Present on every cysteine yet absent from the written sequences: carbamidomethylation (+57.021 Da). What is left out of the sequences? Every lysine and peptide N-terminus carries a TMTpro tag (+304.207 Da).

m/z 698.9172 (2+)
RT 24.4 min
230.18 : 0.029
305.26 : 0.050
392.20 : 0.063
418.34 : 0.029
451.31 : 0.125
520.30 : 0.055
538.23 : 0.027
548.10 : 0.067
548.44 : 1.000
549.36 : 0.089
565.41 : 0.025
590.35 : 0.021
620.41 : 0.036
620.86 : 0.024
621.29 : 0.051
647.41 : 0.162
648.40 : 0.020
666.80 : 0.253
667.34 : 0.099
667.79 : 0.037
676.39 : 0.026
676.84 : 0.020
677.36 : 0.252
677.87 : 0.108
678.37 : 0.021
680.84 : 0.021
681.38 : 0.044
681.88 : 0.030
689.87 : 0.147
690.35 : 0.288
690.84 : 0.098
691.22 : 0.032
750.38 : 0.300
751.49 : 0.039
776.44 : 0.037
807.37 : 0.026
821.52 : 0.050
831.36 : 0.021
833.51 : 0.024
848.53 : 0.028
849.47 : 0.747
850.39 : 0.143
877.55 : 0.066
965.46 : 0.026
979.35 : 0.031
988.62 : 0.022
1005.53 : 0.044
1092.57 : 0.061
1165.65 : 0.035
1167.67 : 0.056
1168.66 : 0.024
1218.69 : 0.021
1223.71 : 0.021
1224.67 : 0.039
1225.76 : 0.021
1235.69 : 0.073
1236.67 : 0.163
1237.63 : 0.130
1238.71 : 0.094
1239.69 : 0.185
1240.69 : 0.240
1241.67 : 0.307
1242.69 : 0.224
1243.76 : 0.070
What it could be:
1. SQTEVPK (0.99)
Molecular formula: C49[13C]14H107N11[15N]4O19
Calculated mass: 1395.8219 Da
Error: -1.5 ppm
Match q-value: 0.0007
Organism: Homo sapiens
Residues the ladder does not order: none
Annotation:
* 392.20 = b1
* 451.31 = y1
* 520.30 = b2
* 548.44 = y2
* 549.36 = y2 iso1
* 621.29 = b3
* 647.41 = y3
* 648.40 = y3 iso1
* 689.87 = p-18^2
* 750.38 = b4
* 751.49 = b4 iso1
* 776.44 = y4
* 821.52 = a5
* 831.36 = b5-18
* 849.47 = b5
* 850.39 = b5 iso1
* 877.55 = y5
* 988.62 = y6-17
* 1005.53 = y6

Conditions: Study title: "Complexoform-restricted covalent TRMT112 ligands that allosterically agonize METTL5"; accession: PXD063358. Sample from Homo sapiens. Chemical proteomic (activity-based protein profiling) study of bicyclopyrrolidine acrylamide stereoprobes to find proteins they engage stereoselectively in human cancer cells, leading to a TRMT112 ligand that acts only in the METTL5 complex. These runs are fractions of one TMT multiplex from protein-directed ABPP in Ramos cells pretreated with non-alkyne competitors or DMSO and then with stereomatched alkyne probes. Cleaved with trypsin. Fragmentation method: CID. Fragment masses are of low resolution, good to about 0.5 m/z.